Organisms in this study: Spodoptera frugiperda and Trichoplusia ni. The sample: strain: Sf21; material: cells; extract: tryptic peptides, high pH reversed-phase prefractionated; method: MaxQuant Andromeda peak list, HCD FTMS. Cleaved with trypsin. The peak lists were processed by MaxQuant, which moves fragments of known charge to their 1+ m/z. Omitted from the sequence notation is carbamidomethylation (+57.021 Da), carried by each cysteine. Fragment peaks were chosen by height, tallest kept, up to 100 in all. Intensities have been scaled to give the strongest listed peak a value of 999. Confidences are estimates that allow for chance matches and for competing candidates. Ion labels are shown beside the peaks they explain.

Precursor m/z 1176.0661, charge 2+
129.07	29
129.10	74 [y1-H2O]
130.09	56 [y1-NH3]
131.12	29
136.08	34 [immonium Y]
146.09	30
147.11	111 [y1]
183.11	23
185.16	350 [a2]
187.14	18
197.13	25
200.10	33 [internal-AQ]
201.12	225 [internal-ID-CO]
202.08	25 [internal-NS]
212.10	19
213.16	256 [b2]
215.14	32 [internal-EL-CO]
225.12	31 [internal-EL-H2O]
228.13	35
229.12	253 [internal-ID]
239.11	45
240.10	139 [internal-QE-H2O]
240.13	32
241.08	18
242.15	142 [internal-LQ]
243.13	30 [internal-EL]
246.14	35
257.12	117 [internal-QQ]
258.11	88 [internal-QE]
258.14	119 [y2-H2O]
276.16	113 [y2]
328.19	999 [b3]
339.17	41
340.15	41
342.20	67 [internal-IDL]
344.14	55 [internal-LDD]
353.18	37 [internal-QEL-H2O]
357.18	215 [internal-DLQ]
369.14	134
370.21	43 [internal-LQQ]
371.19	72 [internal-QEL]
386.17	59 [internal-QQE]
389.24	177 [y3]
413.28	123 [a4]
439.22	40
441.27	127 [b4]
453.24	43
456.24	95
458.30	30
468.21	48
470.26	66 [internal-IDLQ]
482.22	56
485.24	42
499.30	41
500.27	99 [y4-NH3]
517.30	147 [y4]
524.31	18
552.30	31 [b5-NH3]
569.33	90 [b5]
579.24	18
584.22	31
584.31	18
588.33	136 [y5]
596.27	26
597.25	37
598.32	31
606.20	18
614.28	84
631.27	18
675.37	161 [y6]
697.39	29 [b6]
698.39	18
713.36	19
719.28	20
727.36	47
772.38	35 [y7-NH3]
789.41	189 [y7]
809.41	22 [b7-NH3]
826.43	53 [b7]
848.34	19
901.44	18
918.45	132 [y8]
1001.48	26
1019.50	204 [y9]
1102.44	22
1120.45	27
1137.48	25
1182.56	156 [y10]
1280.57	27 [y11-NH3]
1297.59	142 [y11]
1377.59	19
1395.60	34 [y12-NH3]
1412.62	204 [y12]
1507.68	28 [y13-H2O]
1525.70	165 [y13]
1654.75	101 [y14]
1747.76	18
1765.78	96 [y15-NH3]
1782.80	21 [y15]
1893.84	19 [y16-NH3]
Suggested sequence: VIDLQQELDDYTENSAQLEK, secure, 99%
Monoisotopic mass: 2350.1176 Da
Matched intensity: 81%